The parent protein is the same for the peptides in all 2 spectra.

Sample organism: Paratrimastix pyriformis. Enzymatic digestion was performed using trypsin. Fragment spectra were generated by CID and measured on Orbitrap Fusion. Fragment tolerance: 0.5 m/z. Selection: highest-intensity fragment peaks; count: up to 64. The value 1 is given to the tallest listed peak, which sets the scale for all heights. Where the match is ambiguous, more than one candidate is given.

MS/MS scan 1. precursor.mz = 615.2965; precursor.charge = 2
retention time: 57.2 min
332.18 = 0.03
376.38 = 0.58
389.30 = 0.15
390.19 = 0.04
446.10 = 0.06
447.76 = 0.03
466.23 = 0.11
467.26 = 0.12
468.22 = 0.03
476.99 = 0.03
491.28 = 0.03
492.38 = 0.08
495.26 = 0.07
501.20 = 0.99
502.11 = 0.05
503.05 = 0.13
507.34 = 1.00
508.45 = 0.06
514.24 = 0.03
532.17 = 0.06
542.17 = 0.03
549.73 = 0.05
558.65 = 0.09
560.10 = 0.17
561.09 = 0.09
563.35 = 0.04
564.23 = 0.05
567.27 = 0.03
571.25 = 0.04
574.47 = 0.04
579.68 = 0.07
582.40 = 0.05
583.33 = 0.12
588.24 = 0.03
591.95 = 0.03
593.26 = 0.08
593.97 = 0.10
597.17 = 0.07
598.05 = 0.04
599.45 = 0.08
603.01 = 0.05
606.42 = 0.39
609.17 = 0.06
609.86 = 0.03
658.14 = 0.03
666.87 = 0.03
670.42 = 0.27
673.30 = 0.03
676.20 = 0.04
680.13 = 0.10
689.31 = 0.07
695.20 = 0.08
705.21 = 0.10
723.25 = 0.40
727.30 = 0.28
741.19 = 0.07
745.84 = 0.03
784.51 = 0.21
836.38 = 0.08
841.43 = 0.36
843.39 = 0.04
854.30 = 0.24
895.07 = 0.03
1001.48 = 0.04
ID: IDC[Carbamidomethyl]GGGYMK[TMT6plex] 0.99
Fragment assignments: 376.38 y_1; 507.34 y_2; 670.42 y_3; 727.30 y_4; 784.51 y_5; 841.43 y_6; 1001.48 y_7; 501.20 y_7++; 558.65 y_8++; 389.30 b_3; 446.10 b_4; 503.05 b_5; 560.10 b_6; 723.25 b_7; 854.30 b_8; 542.17 b_6-H2O; 705.21 b_7-H2O; 836.38 b_8-H2O; 606.42 precursor-H2O++; 390.19 b_3 isotope; 508.45 y_2 isotope; 561.09 b_6 isotope

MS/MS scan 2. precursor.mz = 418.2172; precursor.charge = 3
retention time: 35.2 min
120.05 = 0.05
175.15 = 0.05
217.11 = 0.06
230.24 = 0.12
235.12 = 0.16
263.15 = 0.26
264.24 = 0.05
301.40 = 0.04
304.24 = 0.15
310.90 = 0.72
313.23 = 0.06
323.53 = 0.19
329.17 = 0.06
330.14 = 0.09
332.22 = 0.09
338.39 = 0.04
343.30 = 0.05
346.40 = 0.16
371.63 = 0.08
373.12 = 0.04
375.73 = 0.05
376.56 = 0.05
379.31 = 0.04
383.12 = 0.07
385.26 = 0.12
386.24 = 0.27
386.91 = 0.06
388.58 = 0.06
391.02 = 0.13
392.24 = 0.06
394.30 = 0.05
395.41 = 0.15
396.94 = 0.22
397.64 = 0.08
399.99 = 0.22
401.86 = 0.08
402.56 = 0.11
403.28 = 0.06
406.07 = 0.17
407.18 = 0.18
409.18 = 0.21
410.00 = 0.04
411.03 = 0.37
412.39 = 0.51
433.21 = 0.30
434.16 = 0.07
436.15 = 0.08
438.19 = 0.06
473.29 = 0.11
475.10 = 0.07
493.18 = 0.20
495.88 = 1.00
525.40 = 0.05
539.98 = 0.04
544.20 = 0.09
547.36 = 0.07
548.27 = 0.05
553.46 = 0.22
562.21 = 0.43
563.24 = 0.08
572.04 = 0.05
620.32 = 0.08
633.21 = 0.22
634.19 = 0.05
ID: FDK[TMT6plex]AEEER 0.99
Fragment assignments: 175.15 y_1; 304.24 y_2; 433.21 y_3; 562.21 y_4; 633.21 y_5; 495.88 y_6++; 553.46 y_7++; 263.15 b_2; 620.32 b_3; 310.90 b_3++; 346.40 b_4++; 411.03 b_5++; 401.86 b_5-H2O++; 235.12 a_2; 544.20 y_4-H2O or y_7-H2O++; 412.39 precursor-H2O+++; 434.16 y_3 isotope; 563.24 y_4 isotope; 634.19 y_5 isotope

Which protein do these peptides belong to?
Calnexin 1 (PAPYR_8154, A0ABQ8UFE8).

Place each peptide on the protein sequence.
IDCGGGYMK (142-150), FDKAEEER (397-404).

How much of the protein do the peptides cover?
The covered part amounts to 17 of 877 residues (2%).